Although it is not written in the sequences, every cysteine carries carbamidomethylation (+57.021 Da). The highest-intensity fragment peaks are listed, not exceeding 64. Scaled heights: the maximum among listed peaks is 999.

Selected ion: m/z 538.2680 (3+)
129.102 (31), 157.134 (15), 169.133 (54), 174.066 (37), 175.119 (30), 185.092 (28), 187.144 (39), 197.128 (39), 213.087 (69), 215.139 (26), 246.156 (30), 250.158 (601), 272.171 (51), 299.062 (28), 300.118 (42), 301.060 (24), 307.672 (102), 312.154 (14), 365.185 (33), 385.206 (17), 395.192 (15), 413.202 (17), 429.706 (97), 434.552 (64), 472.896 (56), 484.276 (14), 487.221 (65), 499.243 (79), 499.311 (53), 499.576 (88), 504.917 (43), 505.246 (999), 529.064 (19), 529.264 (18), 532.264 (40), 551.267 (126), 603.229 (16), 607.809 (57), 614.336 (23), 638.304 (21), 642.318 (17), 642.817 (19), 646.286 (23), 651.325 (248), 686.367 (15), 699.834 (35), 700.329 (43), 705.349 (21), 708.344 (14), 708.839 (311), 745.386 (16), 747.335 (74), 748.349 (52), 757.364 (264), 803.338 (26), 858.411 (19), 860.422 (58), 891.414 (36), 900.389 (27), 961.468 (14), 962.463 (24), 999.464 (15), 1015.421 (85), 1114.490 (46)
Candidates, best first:
1. VPDSLKDEDN[+0.9840]ARPR [very high]
Elemental formula: C66H109N21O26
Calculated mass: 1611.7853 Da
Error: -1.9 ppm
Intensity explained: 78%
Bonds covered: 12 of 13
Protein match: Forkhead box protein R2 (FOXR2, Q6PJQ5)
Taxon: Homo sapiens
Order not shown by the fragments: A11-R12
Explained peaks: a2 at 169.133 | y1 at 175.119 | PD-CO internal at 185.092 | b2 at 197.128 | PD internal at 213.087 | y4++ at 250.158 | y2 at 272.171 | PDS internal at 300.118 | y5++ at 307.672 | b3 at 312.154 | y6++ at 365.185 | PDSL internal at 413.202 | y7++ at 429.706 | y11+++ at 434.552 | y12+++ at 472.896 | y8++ at 487.221 | y4 at 499.311 | y13+++ at 505.246 | precursor-H2O+++ at 532.264 | y9++ at 551.267 | y10++ at 607.809 | y5 at 614.336 | y11-H2O++ at 642.318 | y11-NH3++ at 642.817 | y11++ at 651.325 | y12-H2O++ at 699.834 | y12-NH3++ at 700.329 | y12++ at 708.839 | y13++ at 757.364 | y7 at 858.411 | b9 at 999.464 | b10 at 1114.490

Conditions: The specimen is from Homo sapiens. Enzyme used for proteolysis: trypsin. Peptides were fragmented with HCD.